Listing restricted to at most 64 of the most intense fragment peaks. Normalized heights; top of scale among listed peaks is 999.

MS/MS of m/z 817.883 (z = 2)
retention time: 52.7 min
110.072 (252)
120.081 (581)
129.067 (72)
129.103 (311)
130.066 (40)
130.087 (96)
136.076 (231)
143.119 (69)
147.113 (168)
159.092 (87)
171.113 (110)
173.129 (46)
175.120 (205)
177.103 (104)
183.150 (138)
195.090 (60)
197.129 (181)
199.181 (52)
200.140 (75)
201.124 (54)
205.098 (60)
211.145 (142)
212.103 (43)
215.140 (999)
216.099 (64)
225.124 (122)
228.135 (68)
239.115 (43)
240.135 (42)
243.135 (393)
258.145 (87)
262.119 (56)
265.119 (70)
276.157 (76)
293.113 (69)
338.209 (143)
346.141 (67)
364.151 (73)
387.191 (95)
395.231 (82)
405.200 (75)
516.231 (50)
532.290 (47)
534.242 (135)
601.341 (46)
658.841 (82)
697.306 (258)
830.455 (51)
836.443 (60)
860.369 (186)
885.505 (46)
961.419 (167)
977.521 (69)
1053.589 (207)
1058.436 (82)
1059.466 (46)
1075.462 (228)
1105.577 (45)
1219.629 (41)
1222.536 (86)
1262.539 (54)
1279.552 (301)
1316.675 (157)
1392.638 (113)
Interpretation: EILGFNTYYEEEK
Estimated confidence: 0.99
Modifications: none
Calculated monoisotopic mass: 1633.7512 Da
Explained intensity: 68%
Measured neutral mass: 1633.751 Da
Residues the ladder does not order: E1-I2
Fragment matches: y1+ 147.113, y2+ 276.157, y3+ 405.200, y4+ 534.242, y5+ 697.306, y6+ 860.369, y7+ 961.419, y8+ 1075.462, y9+ 1222.536, y10+ 1279.552, y11+ 1392.638, b2+ 243.135, y1-H2O+ 129.103, y1-NH3+ 130.087, y2-H2O+ 258.145, y3-H2O+ 387.191, y4-H2O+ 516.231, y8-NH3+ 1058.436, b2-H2O+ 225.124, b3-H2O+ 338.209, b4-H2O+ 395.231, a2+ 215.140, internal LG-CO 143.119, internal LG 171.113, internal GF-CO 177.103, internal GF 205.098, internal NT 216.099, internal FN 262.119, internal TY 265.119, internal YE 293.113, imm. F 120.081, imm. Y 136.076

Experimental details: Proteins were proteolysed with trypsin. MS2 fragmentation method: HCD.